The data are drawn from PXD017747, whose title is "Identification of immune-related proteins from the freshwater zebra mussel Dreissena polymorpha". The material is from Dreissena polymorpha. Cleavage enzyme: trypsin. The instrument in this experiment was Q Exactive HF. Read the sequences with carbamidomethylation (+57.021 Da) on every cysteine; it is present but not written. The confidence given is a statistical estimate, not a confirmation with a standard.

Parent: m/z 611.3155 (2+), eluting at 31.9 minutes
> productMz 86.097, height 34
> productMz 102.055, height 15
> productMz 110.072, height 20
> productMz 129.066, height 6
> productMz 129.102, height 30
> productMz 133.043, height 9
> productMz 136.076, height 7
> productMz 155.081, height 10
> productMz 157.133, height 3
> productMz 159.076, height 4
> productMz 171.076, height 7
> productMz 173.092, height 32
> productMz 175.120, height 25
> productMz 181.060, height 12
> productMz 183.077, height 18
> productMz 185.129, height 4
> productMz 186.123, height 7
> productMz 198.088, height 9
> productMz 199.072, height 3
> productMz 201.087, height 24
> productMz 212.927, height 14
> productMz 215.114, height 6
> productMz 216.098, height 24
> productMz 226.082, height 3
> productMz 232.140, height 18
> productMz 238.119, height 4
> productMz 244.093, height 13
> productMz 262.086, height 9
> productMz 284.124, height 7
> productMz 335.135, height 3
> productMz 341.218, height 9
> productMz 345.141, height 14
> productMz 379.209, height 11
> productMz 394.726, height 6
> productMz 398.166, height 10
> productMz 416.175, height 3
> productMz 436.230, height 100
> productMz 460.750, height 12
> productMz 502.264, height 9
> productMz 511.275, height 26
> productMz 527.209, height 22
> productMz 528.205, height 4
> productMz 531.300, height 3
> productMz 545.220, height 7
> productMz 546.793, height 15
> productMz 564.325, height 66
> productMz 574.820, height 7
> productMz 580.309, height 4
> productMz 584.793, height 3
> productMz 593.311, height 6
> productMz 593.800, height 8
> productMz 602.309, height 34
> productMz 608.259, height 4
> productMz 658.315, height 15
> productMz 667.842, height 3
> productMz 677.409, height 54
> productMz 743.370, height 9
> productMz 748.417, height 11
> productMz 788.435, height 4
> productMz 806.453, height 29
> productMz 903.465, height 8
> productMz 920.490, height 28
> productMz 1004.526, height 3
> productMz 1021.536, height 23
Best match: EATNELKGFGR
Match confidence: 0.99
Modifications: none
Formula: C52H84N16O18
Mass error: +1.2 ppm
Bonds covered: 10 of 10
Source protein: Protein disulfide-isomerase (DPMN_114495, A0A9D4QRL5)
Position in protein: 466-476
Protein's organism: Dreissena polymorpha
Neutral mass: 1220.616 Da
Residues whose order the peaks leave open: none
Assigned peaks: 86.097 Imm-L/I, 102.055 a1, 173.092 a2, 175.120 y1, 183.077 b2-H2O, 186.123 internal KG, 198.088 internal TN-H2O, 201.087 b2, 215.114 y2-NH3, 216.098 internal TN, 226.082 internal NE-H2O, 232.140 y2, 244.093 internal NE, 284.124 b3-H2O, 345.141 internal TNE, 379.209 y3, 394.726 y7-H2O 2+, 398.166 b4-H2O, 416.175 b4, 436.230 y4, 460.750 y8 2+, 502.264 y9-H2O 2+, 511.275 y9 2+, 527.209 b5-H2O, 545.220 b5, 546.793 y10 2+, 564.325 y5, 602.309 p-H2O 2+, 677.409 y6, 788.435 y7-H2O, 806.453 y7, 903.465 y8-NH3, 920.490 y8, 1021.536 y9